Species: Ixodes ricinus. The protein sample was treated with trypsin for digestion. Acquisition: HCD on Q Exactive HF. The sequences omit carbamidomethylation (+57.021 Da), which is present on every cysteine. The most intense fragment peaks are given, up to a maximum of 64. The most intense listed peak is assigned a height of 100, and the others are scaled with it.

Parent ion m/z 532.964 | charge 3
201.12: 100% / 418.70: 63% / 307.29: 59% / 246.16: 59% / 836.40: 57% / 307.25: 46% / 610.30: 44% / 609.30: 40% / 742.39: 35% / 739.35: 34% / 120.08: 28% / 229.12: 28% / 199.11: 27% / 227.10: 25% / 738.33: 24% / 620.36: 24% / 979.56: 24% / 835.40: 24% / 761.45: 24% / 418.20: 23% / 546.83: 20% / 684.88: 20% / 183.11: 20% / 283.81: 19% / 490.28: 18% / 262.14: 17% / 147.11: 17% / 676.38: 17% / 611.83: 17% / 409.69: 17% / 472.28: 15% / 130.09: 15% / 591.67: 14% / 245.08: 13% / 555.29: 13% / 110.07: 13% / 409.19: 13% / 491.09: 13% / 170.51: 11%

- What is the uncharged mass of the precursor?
  The calculation (m/z − 1.00728) × 3 returns 1595.870 Da.

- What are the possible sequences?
  LDEFITHRLPIDK, probability 0.99

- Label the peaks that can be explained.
  110.07 imm H | 120.08 imm F | 130.09 y1-NH3 | 147.11 y1 | 201.12 a2 | 229.12 b2 | 262.14 y2 | 472.28 y4 | 490.28 y8²⁺ | 546.83 y9²⁺ | 611.83 b10²⁺ | 620.36 y10²⁺ | 684.88 y11²⁺ | 742.39 y12²⁺ | 979.56 y8

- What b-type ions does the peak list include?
  b2 and b10.